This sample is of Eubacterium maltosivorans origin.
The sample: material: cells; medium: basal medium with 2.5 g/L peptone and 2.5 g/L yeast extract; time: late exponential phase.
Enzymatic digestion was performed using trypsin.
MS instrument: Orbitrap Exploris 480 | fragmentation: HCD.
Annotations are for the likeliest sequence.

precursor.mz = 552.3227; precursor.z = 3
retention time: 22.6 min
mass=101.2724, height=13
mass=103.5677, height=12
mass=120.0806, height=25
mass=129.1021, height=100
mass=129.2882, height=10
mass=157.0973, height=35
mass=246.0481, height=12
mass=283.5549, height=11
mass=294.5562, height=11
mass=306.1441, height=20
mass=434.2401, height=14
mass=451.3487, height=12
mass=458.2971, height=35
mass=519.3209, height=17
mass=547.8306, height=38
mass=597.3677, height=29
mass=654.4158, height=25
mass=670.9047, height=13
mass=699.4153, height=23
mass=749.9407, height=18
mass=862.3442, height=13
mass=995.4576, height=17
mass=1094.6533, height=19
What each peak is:
458.30: y4
654.42: y6
519.32: y10 2+
1094.65: y11
547.83: y11 2+
597.37: y12 2+
670.90: y13 2+
699.42: y14 2+
749.94: y15 2+
157.10: b2
129.10: a2
306.14: internal-TGF
120.08: imm. F
Possible sequences:
#1 GVTGFVGPASKPVPLTK [0.99]
Modified residues: none
Formula: C77H127N19O21
Calculated mass: 1653.9454 Da
Error: +0.5 ppm
Backbone bonds with an ion: 8 of 16
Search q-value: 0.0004
From protein: Transcription termination/antitermination protein NusG (nusG, A0A4P9CEV2)
Residues: 91-107
Order not fixed by the main ion series: G1-V2, P8-K11, P12-V13, P14-K17